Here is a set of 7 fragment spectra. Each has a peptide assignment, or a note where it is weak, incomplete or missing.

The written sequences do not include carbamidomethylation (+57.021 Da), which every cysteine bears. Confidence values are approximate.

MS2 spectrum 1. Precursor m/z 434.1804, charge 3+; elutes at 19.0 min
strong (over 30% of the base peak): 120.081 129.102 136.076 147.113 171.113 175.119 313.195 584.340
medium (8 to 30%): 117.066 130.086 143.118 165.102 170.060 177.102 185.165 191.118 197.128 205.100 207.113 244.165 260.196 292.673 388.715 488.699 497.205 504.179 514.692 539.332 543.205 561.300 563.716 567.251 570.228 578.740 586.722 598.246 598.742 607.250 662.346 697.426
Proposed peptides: no confident match

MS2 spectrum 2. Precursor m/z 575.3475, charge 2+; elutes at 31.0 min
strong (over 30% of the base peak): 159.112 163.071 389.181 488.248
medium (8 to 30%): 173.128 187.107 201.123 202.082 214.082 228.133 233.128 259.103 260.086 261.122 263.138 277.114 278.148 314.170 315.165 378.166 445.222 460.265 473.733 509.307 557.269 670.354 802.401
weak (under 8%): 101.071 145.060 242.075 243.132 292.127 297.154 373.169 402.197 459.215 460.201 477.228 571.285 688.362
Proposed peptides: {"LEAIITPPPAK": "30%"}
What each peak is:
m/z 509.307: y5
m/z 243.132: b2
m/z 314.170: b3
m/z 201.123: y2-NH3

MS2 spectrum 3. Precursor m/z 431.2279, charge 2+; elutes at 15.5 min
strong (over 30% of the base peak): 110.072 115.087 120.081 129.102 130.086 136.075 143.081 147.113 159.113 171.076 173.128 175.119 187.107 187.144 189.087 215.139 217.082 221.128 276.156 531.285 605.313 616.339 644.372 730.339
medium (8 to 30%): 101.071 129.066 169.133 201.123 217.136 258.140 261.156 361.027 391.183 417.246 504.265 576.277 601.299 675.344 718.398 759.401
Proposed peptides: {"SVVWENK": "65%"}
What each peak is:
m/z 147.113: y1
m/z 261.156: y2
m/z 576.277: y4
m/z 675.344: y5
m/z 187.107: b2
m/z 601.299: b5
m/z 129.102: y1-H2O
m/z 130.086: y1-NH3
m/z 159.113: a2

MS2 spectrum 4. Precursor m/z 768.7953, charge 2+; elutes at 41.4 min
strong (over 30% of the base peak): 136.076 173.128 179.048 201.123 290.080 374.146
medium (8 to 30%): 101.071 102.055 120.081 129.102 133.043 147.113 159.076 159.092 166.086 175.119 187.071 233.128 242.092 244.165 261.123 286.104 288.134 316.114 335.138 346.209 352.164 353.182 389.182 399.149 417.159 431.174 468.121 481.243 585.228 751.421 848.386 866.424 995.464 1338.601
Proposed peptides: unassigned

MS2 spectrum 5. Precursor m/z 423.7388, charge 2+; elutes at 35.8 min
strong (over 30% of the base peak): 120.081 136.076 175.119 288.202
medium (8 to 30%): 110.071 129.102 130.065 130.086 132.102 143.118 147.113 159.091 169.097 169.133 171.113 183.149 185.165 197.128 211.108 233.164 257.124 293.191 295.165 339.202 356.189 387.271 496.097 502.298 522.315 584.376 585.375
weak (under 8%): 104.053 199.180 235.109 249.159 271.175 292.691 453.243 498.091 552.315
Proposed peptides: {"KSEQLNK": "40%", "EKSDVIR": "5%"}
Different peptides fit this precursor.
What each peak is (top candidate):
m/z 147.113: y1
m/z 502.298: y4
m/z 129.102: y1-H2O
m/z 130.086: y1-NH3

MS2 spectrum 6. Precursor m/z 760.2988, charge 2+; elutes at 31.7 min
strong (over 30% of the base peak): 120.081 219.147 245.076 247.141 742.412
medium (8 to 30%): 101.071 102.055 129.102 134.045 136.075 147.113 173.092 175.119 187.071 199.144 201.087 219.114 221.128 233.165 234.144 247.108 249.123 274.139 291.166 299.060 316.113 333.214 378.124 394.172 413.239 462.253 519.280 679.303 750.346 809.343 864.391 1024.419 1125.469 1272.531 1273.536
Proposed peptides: {"M(ox)VFETGQFDDAED": "65%"}
What each peak is:
m/z 134.045: y1
m/z 247.108: b2
m/z 394.172: b3
m/z 809.343: b7
m/z 245.076: y2-H2O
m/z 316.113: y3-H2O
m/z 219.114: a2
m/z 101.071: imm Q
m/z 102.055: imm E
m/z 120.081: imm F

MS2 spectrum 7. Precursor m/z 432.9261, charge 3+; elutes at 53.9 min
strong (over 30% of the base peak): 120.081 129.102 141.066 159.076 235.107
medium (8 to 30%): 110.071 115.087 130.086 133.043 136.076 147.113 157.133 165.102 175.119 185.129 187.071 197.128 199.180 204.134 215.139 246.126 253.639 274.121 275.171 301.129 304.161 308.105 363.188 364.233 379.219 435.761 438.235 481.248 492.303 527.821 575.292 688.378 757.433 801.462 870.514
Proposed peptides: no reliable match

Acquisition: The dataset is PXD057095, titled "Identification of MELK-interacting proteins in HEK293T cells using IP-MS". The sample comes from Homo sapiens. Sample details: strain: HEK293T; material: cell lysate; extract: anti-FLAG immunoprecipitate, 3×FLAG peptide eluate; time: 48 h after transfection. Proteins were subjected to digestion with trypsin. Acquired on Q Exactive HF with HCD.